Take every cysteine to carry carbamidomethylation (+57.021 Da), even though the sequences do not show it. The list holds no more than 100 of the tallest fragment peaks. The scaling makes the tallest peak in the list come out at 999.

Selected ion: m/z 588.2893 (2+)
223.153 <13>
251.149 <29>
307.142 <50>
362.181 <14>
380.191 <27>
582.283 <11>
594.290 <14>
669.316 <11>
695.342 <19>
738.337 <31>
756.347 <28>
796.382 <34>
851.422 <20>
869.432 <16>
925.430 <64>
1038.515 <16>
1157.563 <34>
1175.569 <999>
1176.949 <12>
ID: HLETTSSICK (secure)
Formula: C48H82N14O18S
Calculated mass: 1174.5652 Da
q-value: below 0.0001
Protein match: Sorting nexin MVP1 (MVP1, P40959)
Species: Saccharomyces cerevisiae
Stretches of unproven order: C9-K10
Peak labels:
- y2, 307.142
- y5, 594.290
- y6, 695.342
- y7, 796.382
- y8, 925.430
- y9, 1038.515
- b2, 251.149
- b3, 380.191
- b5, 582.283
- b6, 669.316
- b7, 756.347
- b8, 869.432
- b3-H2O, 362.181
- b7-H2O, 738.337
- b8-H2O, 851.422
- a2, 223.153
- precursor, 1175.569

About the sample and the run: Species of origin: Saccharomyces cerevisiae. Conditions of this sample: strain: BY4741; material: isolated vacuoles; genotype: vps35 deletion; time: stationary phase. The proteins had been digested by trypsin. Mass spectrometer used: timsTOF Pro.